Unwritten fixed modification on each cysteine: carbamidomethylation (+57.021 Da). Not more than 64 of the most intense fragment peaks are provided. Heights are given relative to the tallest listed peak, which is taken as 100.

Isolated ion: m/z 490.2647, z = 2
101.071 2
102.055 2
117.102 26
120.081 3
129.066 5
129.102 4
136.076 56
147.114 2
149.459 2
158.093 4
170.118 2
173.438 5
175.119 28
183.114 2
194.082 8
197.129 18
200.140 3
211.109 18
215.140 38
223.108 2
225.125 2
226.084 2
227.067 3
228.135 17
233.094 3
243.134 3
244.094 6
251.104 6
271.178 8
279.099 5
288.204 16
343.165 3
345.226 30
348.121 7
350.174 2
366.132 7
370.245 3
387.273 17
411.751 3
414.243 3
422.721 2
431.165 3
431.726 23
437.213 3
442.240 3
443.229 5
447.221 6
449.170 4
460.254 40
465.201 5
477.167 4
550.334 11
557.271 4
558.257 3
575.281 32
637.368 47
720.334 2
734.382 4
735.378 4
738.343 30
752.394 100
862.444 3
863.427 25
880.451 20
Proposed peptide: VQDSYVLR
Reliability: 0.99
Also possible: n/a
Modifications: none; Formula: C43H70N12O14; Mass error: +1.4 ppm; Explained intensity: 59%; Bond coverage: 7 of 7; Precursor neutral mass: 978.515 Da; Residues the ladder does not order: none
What each peak is: Q immonium (101.07), Y immonium (136.08), y1-NH3 (158.09), y1 (175.12), a2 (200.14), b2-NH3 (211.11), internal-SY-CO (223.11), b2 (228.14), internal-SY-H2O (233.09), internal-QD (244.09), internal-SY (251.10), y2-NH3 (271.18), y2 (288.20), b3 (343.17), internal-DSY-H2O (348.12), internal-SYV (350.17), internal-DSY (366.13), y3-NH3 (370.25), y3 (387.27), y7-H2O(2+) (431.73), internal-DSYV (465.20), y4 (550.33), y5 (637.37), y6-H2O (734.38), y6-NH3 (735.38), y6 (752.39), y7-H2O (862.44), y7-NH3 (863.43), y7 (880.45)

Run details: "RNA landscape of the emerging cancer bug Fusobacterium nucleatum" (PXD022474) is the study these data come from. The sample was prepared from Fusobacterium nucleatum subsp. nucleatum ATCC 23726. Proteins alkylated, acetone precipitated and trypsin digested; peptides desalted and analysed by nano LC-MS/MS on an Orbitrap Fusion with PicoView ion source. Proteolysis: trypsin. The fragmentation method was HCD, and the measurements were made on Orbitrap Fusion.